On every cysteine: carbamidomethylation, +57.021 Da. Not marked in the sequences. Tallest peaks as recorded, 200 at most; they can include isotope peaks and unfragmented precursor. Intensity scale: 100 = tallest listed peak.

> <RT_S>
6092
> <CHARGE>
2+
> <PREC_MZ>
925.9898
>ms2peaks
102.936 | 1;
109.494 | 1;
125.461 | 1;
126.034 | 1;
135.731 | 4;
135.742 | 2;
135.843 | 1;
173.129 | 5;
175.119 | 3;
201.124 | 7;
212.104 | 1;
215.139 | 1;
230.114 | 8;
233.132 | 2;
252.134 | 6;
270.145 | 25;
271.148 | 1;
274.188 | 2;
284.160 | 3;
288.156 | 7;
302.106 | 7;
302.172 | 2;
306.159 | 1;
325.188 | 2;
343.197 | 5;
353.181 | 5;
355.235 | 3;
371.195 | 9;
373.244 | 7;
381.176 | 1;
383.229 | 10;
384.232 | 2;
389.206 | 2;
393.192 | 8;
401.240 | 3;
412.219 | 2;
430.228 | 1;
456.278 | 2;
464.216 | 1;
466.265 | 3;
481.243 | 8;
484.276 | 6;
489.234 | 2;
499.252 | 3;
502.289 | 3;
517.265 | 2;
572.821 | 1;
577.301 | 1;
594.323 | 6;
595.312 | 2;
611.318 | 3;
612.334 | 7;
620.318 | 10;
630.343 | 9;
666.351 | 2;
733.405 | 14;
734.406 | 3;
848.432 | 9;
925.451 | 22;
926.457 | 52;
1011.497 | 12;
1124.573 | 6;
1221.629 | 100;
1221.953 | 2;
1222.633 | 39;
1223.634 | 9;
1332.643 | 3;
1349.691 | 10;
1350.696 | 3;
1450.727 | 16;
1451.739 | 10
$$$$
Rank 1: LSSITQPLYDIGAVSMR
ID confidence: 99%
Also possible: nothing close
Precursor error: +2.3 ppm
Intensity explained: 71%
Bonds covered: 13 of 16
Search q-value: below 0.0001
From protein: Catabolite control protein A (BSQ49_08320, A0A3Q8CM99)
Taxon: Liquorilactobacillus hordei
Observed mass: 1849.965 Da
Annotation: 173.129 is a(2), 175.119 is y(1), 201.124 is b(2), 212.104 is internal-TQ-H2O, 215.139 is internal-IT, 230.114 is internal-TQ, 270.145 is b(3)-H2O, 271.148 is b(3)-H2O M+1, 284.160 is internal-SIT-H2O, 288.156 is b(3), 302.172 is internal-SIT, 306.159 is y(2), 325.188 is internal-ITQ-H2O, 343.197 is internal-ITQ, 373.244 is a(4), 383.229 is b(4)-H2O, 384.232 is b(4)-H2O M+1, 389.206 is internal-SSIT, 393.192 is y(3), 401.240 is b(4), 430.228 is internal-SITQ, 484.276 is b(5)-H2O, 489.234 is internal-PLYD, 502.289 is b(5), 611.318 is y(11)^2, 612.334 is b(6)-H2O, 620.318 is y(6), 630.343 is b(6), 666.351 is y(12)-H2O^2, 733.405 is y(7), 734.406 is y(7) M+1, 848.432 is y(8), 1011.497 is y(9), 1124.573 is y(10), 1221.629 is y(11), 1222.633 is y(11) M+1, 1223.634 is y(11) M+2, 1349.691 is y(12), 1350.696 is y(12) M+1, 1450.727 is y(13), 1451.739 is y(13) M+1

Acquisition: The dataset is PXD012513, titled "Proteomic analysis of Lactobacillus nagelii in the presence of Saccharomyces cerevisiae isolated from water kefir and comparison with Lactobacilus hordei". Conditions of this sample: organism: Liquorilactobacillus hordei; strain: TMW 1.1822; material: whole culture cells; treatment: none (single culture); time: 10 hour; medium: water kefir medium. Protease for the digest: trypsin. Mass spectrometer Q Exactive HF, fragmentation HCD.